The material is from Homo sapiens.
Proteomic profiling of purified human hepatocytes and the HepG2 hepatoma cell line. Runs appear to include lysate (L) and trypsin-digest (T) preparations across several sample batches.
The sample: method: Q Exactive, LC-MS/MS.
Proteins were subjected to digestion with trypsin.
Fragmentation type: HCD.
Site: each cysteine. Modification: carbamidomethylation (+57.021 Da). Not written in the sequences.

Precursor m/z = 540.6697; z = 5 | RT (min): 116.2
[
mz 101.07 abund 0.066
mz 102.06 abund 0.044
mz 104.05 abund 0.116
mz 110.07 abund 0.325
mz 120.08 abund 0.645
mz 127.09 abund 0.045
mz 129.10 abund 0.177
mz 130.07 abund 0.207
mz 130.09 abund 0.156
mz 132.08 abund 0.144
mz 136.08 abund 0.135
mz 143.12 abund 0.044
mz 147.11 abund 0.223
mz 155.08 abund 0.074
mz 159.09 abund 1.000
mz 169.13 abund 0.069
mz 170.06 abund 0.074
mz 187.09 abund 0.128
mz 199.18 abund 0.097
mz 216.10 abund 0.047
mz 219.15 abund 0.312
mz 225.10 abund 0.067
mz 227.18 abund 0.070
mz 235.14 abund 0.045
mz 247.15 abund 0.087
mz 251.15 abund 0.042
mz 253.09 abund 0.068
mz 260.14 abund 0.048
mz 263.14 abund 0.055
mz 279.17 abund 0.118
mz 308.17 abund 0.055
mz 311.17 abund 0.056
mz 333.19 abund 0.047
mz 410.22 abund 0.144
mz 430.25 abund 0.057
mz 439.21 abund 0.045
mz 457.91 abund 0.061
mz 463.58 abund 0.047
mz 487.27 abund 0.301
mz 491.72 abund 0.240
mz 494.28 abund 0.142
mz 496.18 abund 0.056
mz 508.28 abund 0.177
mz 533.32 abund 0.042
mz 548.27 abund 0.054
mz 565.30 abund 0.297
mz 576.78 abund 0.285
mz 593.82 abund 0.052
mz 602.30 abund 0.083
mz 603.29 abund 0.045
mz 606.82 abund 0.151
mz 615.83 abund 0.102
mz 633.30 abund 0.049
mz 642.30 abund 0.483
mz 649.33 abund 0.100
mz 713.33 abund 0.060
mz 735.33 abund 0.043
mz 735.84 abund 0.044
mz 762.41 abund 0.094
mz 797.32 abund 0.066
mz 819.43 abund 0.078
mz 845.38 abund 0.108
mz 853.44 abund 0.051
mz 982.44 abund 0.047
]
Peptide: FVQHHIGPVNTWMGLHDQN(+0.98)GPWK (secure, 99%)
Modifications: deamidation on N19
Chemical formula: C124H175N35O32S
Observed mass: 2698.312 Da
Order not fixed by the main ion series: F1-V2, Q3-H5, P8-V9, D17-Q18
Assignments: 159.09 = immonium W, 120.08 = immonium F, 642.30 = y11++, 110.07 = immonium H, 219.15 = a2, 487.27 = y4, 565.30 = b10++, 576.78 = y10++, 491.72 = y8++, 147.11 = y1, 508.28 = b9++, 129.10 = y1-H2O, 130.09 = y1-NH3, 606.82 = b11-H2O++, 410.22 = b7++, 104.05 = immonium M, 845.38 = y7, 615.83 = b11++, 649.33 = b5, 762.41 = b6, 247.15 = b2, 602.30 = y5, 819.43 = b7, 155.08 = internal-GP, 253.09 = internal-HD, 101.07 = immonium Q, 713.33 = y6-NH3, 430.25 = y3, 311.17 = internal-PVN, 496.18 = internal-HDQN(+0.98), 308.17 = internal-HIG, 548.27 = y9++, 633.30 = y11-H2O++, 333.19 = y2, 216.10 = internal-NT, 982.44 = y8, 127.09 = internal-GP-CO, 735.84 = y12++ 13C, 735.33 = y12++, 251.15 = internal-HI